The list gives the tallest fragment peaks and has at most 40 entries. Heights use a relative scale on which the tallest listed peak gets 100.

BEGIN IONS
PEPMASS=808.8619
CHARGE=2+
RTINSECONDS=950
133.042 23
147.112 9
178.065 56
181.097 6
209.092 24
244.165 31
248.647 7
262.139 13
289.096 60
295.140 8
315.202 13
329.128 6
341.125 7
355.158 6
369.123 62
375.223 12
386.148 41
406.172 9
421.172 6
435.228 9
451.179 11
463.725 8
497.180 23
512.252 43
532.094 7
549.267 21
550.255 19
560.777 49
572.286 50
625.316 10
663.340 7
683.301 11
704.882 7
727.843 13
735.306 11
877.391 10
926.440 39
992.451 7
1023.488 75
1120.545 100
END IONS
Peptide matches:
1) (pyro)-QPC(cam)QPPPQEPC(cam)APK | 0.99
Molecular formula: C69H105N19O22S2 | Monoisotopic mass: 1615.7123 Da | Precursor error: -1.9 ppm | Explained intensity: 74% | Bonds covered: 9 of 13 | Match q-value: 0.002 | Taxon: Mus musculus | Measured neutral mass: 1615.709 Da
Peak labels: {"133.042": "C(cam) immonium", "147.112": "y1", "181.097": "a2", "209.092": "b2", "244.165": "y2", "289.096": "int. C(cam)Q", "315.202": "y3", "329.128": "int. PC(cam)A", "341.125": "a3", "369.123": "b3", "386.148": "int. PC(cam)Q", "463.725": "y8^2", "497.180": "b4", "512.252": "y9^2", "549.267": "int. PPPQE", "560.777": "y10^2", "572.286": "y5", "926.440": "y8", "1023.488": "y9", "1120.545": "y10"}

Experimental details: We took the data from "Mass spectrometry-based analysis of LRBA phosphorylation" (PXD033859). Source organism: Mus musculus. Anti-Myc bead pull-down, SDS-PAGE gel band excision, reduction/alkylation, digestion with trypsin, chymotrypsin or elastase, C18 nanoLC, Orbitrap Fusion Lumos data-dependent MS/MS. Conditions of this sample: strain: HEK293T; extract: trypsin digest. Proteins were digested with trypsin. Tandem mass spectra were obtained on Orbitrap Fusion Lumos.